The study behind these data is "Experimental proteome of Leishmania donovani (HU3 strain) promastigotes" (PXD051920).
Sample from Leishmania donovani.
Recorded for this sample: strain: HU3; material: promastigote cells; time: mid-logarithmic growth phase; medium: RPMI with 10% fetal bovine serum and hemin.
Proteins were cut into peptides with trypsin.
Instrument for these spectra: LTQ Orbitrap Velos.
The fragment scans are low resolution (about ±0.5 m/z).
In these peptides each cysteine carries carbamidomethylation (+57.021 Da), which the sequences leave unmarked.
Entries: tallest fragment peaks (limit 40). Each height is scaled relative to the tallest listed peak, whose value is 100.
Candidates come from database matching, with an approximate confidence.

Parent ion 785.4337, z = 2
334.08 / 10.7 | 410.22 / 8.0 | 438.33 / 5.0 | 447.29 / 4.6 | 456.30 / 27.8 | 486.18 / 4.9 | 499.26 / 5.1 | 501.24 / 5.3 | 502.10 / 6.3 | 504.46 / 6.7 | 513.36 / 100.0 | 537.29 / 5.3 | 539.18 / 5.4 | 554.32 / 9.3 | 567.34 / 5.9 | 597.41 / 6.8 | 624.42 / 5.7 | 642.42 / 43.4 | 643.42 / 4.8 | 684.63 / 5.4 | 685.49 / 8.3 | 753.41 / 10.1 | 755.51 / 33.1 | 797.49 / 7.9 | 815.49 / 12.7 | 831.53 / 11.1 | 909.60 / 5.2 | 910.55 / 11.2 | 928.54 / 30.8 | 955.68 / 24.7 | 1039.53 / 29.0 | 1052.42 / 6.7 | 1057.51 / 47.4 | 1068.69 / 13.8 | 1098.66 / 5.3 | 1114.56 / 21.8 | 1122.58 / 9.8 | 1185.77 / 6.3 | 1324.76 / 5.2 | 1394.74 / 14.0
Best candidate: SADEVLSLIEGPLAR
Confidence: 99%
Lower-ranked matches: none found
Modifications: none | Calculated mass: 1568.8410 Da | Precursor error: +7.6 ppm | Share of listed intensity explained: 75% | Residues whose order the peaks leave open: S1-V5, S7-L8, P12-L13, A14-R15
Peak labels:
438.33  y4-H2O
456.30  y4
513.36  y5
597.41  b6-H2O
624.42  y6-H2O
642.42  y6
643.42  y6 iso1
755.51  y7
797.49  b8-H2O
815.49  b8
910.55  b9-H2O
928.54  b9
955.68  y9
1039.53  b10-H2O
1057.51  b10
1068.69  y10
1114.56  b11
1324.76  b13
1394.74  y13-NH3